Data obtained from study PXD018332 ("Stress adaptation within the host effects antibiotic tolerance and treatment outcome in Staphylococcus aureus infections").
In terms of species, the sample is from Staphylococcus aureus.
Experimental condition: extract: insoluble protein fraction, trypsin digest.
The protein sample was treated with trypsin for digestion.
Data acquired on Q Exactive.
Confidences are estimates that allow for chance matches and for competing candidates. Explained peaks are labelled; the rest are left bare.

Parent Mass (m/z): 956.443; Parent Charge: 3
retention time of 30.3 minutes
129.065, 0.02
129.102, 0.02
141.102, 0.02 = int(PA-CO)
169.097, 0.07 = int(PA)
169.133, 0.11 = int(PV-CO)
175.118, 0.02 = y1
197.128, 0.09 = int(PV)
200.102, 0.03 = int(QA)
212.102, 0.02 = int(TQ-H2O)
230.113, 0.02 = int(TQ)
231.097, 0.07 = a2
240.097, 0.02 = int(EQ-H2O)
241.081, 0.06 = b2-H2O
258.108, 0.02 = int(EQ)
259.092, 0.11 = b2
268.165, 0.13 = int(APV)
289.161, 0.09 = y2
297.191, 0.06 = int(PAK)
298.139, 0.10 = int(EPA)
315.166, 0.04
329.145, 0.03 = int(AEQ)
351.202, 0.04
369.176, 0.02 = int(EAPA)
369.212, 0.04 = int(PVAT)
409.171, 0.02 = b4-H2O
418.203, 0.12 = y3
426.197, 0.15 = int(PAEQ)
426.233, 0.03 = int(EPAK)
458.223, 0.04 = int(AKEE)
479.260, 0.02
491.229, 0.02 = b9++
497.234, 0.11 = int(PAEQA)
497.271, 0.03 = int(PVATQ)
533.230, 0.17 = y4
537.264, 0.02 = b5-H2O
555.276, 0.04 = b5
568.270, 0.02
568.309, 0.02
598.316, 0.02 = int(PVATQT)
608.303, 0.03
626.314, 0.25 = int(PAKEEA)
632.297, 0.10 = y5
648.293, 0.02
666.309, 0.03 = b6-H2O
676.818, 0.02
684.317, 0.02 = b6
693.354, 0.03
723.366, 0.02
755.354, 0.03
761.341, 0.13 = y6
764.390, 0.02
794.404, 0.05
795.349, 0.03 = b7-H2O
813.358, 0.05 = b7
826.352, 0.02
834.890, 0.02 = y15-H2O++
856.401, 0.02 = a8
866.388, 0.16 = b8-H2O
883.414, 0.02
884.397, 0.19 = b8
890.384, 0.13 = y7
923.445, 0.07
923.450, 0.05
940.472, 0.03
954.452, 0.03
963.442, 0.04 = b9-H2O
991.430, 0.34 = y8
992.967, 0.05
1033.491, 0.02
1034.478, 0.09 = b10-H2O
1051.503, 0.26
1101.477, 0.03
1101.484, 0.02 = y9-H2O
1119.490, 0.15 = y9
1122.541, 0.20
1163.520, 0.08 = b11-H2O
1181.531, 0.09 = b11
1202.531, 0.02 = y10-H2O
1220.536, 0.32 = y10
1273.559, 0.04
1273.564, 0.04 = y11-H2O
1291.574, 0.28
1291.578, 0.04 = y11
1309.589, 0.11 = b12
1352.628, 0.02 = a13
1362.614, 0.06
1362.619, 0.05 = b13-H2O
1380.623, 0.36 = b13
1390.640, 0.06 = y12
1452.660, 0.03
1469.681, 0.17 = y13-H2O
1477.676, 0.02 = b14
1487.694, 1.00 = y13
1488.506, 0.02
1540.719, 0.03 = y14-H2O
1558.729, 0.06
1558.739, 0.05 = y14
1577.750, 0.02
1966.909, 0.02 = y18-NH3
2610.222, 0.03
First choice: EEPAKEEAPAEQAPVATQTEEVDENR (confidence 0.99)
Chemical formula: C118H187N33O50; Calculated monoisotopic mass: 2866.3105 Da; Share of listed intensity explained: 79%; Cleavages seen: 21 of 25; Protein: Dihydrolipoyllysine-residue acetyltransferase component of pyruvate dehydrogenase complex (pdhC, Q59821); Species: Staphylococcus aureus; Observed mass: 2866.307 Da; Order taken from the database: P3-K5, A10-E11